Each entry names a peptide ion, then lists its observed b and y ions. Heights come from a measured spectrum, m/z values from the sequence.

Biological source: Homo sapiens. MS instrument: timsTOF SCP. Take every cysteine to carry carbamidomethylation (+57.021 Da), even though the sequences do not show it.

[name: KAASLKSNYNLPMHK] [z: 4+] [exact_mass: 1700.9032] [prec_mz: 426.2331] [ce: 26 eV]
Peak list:
284.172  100 (y2)
358.208  70 (b4)
400.735  65 (b8^2+)
415.212  31 (y3)
471.293  56 (b5)
482.267  34 (b9^2+)
512.265  77 (y4)
599.388  28 (b6)
625.349  18 (y5)
686.420  77 (b7)
787.411  51 (y14^2+)

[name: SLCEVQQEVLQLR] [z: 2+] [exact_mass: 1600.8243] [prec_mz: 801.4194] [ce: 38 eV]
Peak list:
361.154  72 (b3)
416.262  65 (y3)
490.197  31 (b4)
529.346  48 (y4)
589.265  100 (b5)
628.414  28 (y5)
757.457  20 (y6)
845.382  41 (b7)
885.515  48 (y7)
1013.574  22 (y8)
1112.642  28 (y9)
1401.715  8 (y11)

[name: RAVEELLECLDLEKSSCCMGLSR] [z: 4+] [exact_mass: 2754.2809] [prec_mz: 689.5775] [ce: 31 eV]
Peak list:
282.152  33 (y5^2+)
327.214  57 (b3)
349.695  100 (b6^2+)
432.257  55 (y4)
456.257  69 (b4)
470.759  70 (b8^2+)
563.297  56 (y5)
585.299  91 (b5)
593.262  63 (y10^2+)
698.383  93 (b6)
714.326  72 (y12^2+)
723.328  44 (y6)
771.839  67 (y13^2+)
811.467  70 (b7)
828.381  86 (y14^2+)
883.358  20 (y7)
908.396  64 (y15^2+)
940.510  66 (b8)
970.390  30 (y8)
972.918  25 (y16^2+)
1057.422  20 (y9)
1100.541  21 (b9)

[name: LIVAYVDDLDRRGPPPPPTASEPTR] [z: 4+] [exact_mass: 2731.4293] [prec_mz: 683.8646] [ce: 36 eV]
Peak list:
227.175  53 (b2)
276.167  48 (y2)
326.244  43 (b3)
373.219  82 (y3)
397.281  47 (b4)
478.246  66 (y9^2+)
502.262  49 (y4)
589.294  100 (y5)
623.825  51 (y12^2+)
659.413  50 (b6)
660.331  39 (y6)
743.904  61 (b13^2+)
761.379  23 (y7)
774.440  11 (b7)
808.437  50 (y15^2+)
858.432  38 (y8)
922.492  25 (y17^2+)
938.010  9 (b17^2+)
955.484  42 (y9)
1002.551  8 (b9)
1052.537  8 (y10)

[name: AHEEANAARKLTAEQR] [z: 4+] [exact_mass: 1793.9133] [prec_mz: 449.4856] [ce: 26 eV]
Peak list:
209.103  52 (b2)
303.178  98 (y2)
338.146  55 (b3)
432.220  95 (y3)
467.188  12 (b4)
501.296  83 (y8^2+)
503.257  36 (y4)
536.815  100 (y9^2+)
538.226  38 (b5)
539.773  95 (b10^2+)
572.333  90 (y10^2+)
596.315  51 (b11^2+)
604.305  59 (y5)
629.355  37 (y11^2+)
652.269  36 (b6)
664.873  81 (y12^2+)
682.357  57 (b13^2+)
729.395  91 (y13^2+)
845.484  49 (y7)

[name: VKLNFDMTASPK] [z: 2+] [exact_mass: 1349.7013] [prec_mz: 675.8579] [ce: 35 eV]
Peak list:
228.171  41 (b2)
244.166  98 (y2)
331.198  68 (y3)
341.255  88 (b3)
402.235  74 (y4)
455.298  19 (b4)
503.282  66 (y5)
602.366  48 (b5)
634.323  44 (y6)
717.393  60 (b6)
749.350  9 (y7)
848.433  85 (b7)
896.418  100 (y8)
1010.461  84 (y9)
1123.545  64 (y10)